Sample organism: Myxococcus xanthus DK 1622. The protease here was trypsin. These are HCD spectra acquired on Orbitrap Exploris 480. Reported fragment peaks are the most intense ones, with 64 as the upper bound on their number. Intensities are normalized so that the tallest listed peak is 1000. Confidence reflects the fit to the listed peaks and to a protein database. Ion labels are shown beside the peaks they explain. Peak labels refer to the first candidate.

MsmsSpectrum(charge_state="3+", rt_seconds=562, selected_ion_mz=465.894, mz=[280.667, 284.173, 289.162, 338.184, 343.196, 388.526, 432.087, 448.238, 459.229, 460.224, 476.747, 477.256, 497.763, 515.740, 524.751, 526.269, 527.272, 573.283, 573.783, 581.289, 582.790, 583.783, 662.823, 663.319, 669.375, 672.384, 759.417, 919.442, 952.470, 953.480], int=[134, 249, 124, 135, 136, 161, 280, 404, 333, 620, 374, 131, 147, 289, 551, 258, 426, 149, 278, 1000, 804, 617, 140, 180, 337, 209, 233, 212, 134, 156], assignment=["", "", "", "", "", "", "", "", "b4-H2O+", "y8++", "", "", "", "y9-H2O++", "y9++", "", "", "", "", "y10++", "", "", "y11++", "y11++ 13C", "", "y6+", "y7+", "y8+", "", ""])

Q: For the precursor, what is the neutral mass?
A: First m/z − 1.00728, then × 3: 1394.660 Da.

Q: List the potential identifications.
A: AYLEC(+57.02)SSAKNPR (prob. 99%)

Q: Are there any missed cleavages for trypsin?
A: 1; cleavage was missed after K9.

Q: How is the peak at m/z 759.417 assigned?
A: Peak m/z 759.417 -> y7+: the last 7 residues (SSAKNPR), charge 1+.

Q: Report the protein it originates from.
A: DUF2378 family protein (MXAN_0658, Q1DEJ7), residues 159 to 170.

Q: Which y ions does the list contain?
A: y6, y7, y8, y9, y10 and y11.